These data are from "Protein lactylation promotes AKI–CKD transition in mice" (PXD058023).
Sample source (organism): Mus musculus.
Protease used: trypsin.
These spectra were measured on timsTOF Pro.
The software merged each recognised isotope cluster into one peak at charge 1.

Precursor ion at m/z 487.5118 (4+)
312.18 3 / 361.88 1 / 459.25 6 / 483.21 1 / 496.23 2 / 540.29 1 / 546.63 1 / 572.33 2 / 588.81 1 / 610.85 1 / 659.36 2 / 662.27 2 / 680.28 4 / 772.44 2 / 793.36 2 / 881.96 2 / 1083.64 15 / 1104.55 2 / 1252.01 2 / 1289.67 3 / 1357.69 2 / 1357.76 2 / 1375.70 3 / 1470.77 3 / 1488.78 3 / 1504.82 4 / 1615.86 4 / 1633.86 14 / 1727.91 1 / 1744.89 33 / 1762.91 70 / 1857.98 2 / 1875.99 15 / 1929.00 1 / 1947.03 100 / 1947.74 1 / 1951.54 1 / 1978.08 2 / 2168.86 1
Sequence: ALEEFHHPK[+86.0368]LSLFHR [85%]; anything else [15%]
Monoisotopic mass: 1946.0163 Da | Precursor error: +0.9 ppm | Matched intensity: 91% | Bond coverage: 12 of 14 | Protein match: Hydroxylysine kinase (Hykk, Q5U5V2) | Observed mass: 1946.018 Da | Stretches of unproven order: P8-K9, H14-R15
Fragment assignments:
312.18: y(2)
361.88: y(8)^3+
459.25: y(3)
572.33: y(4)
610.85: y(9)^2+
659.36: y(5)
772.44: y(6)
881.96: y(13)^2+
1083.64: y(8)
1357.69: b(11)-H2O
1357.76: y(10)
1375.70: b(11)
1470.77: b(12)-H2O
1488.78: b(12)
1504.82: y(11)
1615.86: y(12)-H2O
1633.86: y(12)
1744.89: y(13)-H2O
1762.91: y(13)
1857.98: y(14)-H2O
1875.99: y(14)
1947.03: precursor